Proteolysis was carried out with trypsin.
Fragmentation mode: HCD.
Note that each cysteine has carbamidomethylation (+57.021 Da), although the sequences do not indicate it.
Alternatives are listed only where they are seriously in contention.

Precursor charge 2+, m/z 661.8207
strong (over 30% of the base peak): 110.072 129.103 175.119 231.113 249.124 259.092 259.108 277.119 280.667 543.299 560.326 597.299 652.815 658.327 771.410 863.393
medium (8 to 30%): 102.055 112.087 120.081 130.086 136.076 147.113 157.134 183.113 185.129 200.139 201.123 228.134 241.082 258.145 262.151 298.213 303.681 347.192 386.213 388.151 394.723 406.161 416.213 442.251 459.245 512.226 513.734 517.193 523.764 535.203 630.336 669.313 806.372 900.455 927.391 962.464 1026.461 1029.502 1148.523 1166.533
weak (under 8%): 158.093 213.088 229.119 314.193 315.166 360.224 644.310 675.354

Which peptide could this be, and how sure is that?
EFEELDTQRR, 99%

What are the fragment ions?
102.055: a1 | 112.087: R-NH3 immonium | 120.081: F immonium | 158.093: y1-NH3 | 175.119: y1 | 201.123: LD-CO internal | 229.119: LD internal | 241.082: EE-H2O internal | 249.124: a2 | 259.092: EE internal | 259.108: b2-H2O | 277.119: b2 | 314.193: y2-NH3 | 386.213: y6-NH3^2 | 388.151: b3-H2O | 394.723: y6^2 | 406.161: b3 | 442.251: y3-NH3 | 459.245: y7^2 | 517.193: b4-H2O | 523.764: y8^2 | 535.203: b4 | 543.299: y4-NH3 | 560.326: y4 | 597.299: y9^2 | 652.815: precursor-H2O^2 | 658.327: y5-NH3 | 675.354: y5 | 771.410: y6-NH3 | 900.455: y7-NH3 | 1029.502: y8-NH3 | 1148.523: b9

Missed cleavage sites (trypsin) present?
Yes: after R9 (1 in all).

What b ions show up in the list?
b2, b3, b4 and b9.